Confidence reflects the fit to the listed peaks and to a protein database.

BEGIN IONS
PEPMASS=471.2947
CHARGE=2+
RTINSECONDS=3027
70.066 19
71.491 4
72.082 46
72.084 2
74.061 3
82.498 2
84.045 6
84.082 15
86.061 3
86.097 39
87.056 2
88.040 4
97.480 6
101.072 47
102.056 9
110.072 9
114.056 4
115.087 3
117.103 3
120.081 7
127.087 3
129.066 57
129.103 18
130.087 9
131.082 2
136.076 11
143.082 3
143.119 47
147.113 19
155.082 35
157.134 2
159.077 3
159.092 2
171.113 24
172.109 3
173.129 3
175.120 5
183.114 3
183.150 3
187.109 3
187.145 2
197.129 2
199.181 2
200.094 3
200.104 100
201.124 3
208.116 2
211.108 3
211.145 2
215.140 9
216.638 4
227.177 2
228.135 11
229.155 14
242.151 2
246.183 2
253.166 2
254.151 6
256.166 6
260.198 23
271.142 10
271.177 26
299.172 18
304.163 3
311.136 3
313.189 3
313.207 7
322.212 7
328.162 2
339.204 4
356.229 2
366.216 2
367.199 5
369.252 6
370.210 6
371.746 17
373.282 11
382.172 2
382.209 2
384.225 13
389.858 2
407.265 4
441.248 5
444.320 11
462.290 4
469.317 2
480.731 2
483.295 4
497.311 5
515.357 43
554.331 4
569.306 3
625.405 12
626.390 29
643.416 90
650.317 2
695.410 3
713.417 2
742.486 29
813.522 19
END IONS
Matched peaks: 147.113 (y1); 260.198 (y2); 742.486 (y7); 371.746 (y7^2+); 813.522 (y8); 407.265 (y8^2+); 200.104 (b2); 313.189 (b3); 441.248 (b4); 129.103 (y1-H2O); 130.087 (y1-NH3); 101.072 (a1); 172.109 (a2); 462.290 (prec-H2O^2+); 242.151 (int. ALG); 370.210 (int. QALG); 384.225 (int. ALQA); 84.045 (imm(Q-NH3)); 84.082 (imm(K-NH3)); 86.097 (imm(L/I))
Assignment: QALQALGLK
Confidence: 35%
Other possibilities: QAQLIQKL (prob. 25%)
More than one sequence is compatible with the scan.
Measured neutral mass: 940.575 Da

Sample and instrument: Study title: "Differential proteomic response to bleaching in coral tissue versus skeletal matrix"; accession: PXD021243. Sample conditions: organism: Montipora capitata; material: skeletal matrix; treatment: non-bleached. Digestion protease: trypsin. Fragmentation was carried out by HCD, with Q Exactive as the instrument.